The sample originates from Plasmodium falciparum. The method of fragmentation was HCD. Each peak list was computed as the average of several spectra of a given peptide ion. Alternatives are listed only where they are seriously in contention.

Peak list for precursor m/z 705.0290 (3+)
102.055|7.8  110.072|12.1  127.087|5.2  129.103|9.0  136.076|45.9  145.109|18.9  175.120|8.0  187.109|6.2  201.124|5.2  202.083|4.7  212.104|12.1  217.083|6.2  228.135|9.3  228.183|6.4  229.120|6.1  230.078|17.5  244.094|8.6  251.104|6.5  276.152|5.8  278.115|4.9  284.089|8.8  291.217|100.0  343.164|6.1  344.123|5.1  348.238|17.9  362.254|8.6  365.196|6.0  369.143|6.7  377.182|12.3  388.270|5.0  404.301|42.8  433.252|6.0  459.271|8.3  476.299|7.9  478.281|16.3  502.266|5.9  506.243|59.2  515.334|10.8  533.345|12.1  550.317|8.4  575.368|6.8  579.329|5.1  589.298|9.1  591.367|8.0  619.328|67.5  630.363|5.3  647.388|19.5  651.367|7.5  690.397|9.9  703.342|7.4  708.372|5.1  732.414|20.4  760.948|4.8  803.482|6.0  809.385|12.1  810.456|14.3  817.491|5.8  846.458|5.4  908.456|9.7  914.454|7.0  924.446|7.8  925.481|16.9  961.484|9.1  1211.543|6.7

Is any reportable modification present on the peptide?
Reportable modification: yes; an iTRAQ 4-plex tag on the N-terminus and an iTRAQ 4-plex tag on K15.

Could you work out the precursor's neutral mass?
That works out to 2112.065 Da: (m/z − 1.00728) × 3.

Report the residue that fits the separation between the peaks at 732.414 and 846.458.
The interval measures 114.044 and matches asparagine (N), residue mass 114.043.

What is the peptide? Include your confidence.
* [+144.1021]-MTEIINDNLDYNEIK[+144.1021] | 99%

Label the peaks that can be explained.
imm. E 102.055
imm. Y 136.076
whole tag 145.109
int(LD-CO) 201.124
int(ND-CO) 202.083
int(IN) 228.135
int(LD) 229.120
int(ND) 230.078
int(NE) 244.094
b1 276.152
int(YN) 278.115
y1 291.217
int(IND) 343.164
int(NDN) 344.123
y2 404.301
b3 506.243
y3-H2O 515.334
y3 533.345
b4 619.328
y4-NH3 630.363
y4 647.388
b5 732.414
y5 810.456
b6 846.458
y6-NH3 908.456
y6 925.481
b7 961.484

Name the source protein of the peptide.
Reticulocyte-binding protein homolog 2a (RH2a, Q8IDX6), residues 1795 to 1809 (other genes whose proteins hold it: 1).